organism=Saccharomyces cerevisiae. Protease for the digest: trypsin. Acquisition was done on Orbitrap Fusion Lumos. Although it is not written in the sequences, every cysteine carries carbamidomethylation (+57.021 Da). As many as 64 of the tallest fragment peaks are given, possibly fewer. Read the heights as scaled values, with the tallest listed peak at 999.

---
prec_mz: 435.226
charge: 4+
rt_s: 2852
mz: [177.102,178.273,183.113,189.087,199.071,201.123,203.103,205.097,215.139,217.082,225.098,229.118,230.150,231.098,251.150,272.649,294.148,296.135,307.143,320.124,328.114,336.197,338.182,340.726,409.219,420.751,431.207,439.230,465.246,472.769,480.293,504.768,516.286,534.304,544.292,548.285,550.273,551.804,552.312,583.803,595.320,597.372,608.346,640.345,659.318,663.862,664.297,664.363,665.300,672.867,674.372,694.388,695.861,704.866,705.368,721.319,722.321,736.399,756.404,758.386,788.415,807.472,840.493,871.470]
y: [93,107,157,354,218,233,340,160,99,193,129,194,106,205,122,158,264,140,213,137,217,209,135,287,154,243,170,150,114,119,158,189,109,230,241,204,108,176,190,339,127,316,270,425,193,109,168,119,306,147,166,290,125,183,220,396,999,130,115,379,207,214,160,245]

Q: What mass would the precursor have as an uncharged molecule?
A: 1736.875 Da, i.e. (m/z − 1.00728) × 4.

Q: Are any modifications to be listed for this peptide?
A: Yes, namely oxidation on M14.

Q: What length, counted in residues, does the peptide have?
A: Number of residues: 15.

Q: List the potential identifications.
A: IDTELASHIVDLHM[Oxidation]K
How sure: high

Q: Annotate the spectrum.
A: a2 at 201.123, b2 at 229.118, y2-CH4SO at 230.150, y4^2 at 272.649, y2 at 294.148, int ASH at 296.135, int SHI at 338.182, int LASH at 409.219, y3 at 431.207, int HIVD at 465.246, y8-CH4SO^2 at 472.769, y4-CH4SO at 480.293, y8^2 at 504.768, y9-CH4SO^2 at 516.286, y4 at 544.292, y9^2 at 548.285, y10-CH4SO^2 at 551.804, y10^2 at 583.803, y5-CH4SO at 595.320, y11-CH4SO^2 at 608.346, y11^2 at 640.345, y5 at 659.318, y12-CH4SO^2 at 672.867, y6-CH4SO at 694.388, y12-H2O^2 at 695.861, y12^2 at 704.866, y12^2 isotope at 705.368, y6 at 758.386, y7-CH4SO at 807.472, y7 at 871.470

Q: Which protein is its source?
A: DNA replication licensing factor MCM6 (MCM6, P53091), residues 723 to 737.

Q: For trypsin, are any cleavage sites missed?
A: Zero.